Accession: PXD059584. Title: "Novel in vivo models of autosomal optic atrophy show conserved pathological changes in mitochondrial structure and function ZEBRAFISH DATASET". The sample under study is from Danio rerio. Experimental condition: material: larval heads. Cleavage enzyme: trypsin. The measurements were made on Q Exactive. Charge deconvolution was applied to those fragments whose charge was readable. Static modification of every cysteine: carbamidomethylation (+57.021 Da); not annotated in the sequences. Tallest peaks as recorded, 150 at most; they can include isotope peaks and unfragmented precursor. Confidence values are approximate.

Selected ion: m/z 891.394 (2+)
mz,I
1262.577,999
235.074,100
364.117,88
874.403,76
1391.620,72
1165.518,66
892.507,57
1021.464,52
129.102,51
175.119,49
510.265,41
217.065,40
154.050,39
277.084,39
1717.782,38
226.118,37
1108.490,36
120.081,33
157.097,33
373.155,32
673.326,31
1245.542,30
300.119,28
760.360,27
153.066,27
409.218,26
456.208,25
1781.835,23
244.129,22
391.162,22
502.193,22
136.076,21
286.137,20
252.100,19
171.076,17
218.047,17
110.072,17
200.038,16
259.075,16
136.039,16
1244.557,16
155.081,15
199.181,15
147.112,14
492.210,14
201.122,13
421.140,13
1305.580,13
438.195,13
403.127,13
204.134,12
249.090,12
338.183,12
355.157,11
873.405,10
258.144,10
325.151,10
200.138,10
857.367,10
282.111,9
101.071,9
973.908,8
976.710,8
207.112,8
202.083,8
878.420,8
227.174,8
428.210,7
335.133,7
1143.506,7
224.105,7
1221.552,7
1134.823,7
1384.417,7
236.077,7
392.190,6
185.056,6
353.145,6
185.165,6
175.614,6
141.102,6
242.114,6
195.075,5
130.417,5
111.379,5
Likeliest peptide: GVSM(ox)EPGSFNSYTAYR
P(correct): 0.99
Mods: oxidation on M4
Bond coverage: 14 of 15
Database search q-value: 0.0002
Assignments: 1262.577 = y11, 235.074 = int(SM(ox)), 364.117 = int(SM(ox)E), 874.403 = y7, 1391.620 = y12, 1165.518 = y10, 1021.464 = y8, 129.102 = a2, 175.119 = y1, 510.265 = y4, 217.065 = int(SM(ox)-H2O), 277.084 = int(M(ox)E), 226.118 = b3-H2O, 1108.490 = y9, 120.081 = F immonium, 157.097 = b2, 373.155 = b4-H2O, 673.326 = y5, 1245.542 = y11-NH3, 760.360 = y6, 409.218 = y3, 456.208 = b5-CH4SO, 244.129 = b3, 391.162 = b4, 502.193 = b5-H2O, 136.076 = Y immonium, 259.075 = int(M(ox)E-H2O), 1244.557 = y11-H2O, 155.081 = int(PG), 249.090 = int(M(ox)E-CO), 338.183 = y2, 857.367 = y7-NH3, 202.083 = int(NS), 224.105 = int(PGS-H2O), 236.077 = int(SM(ox)) 13C, 392.190 = y3-NH3, 242.114 = int(PGS)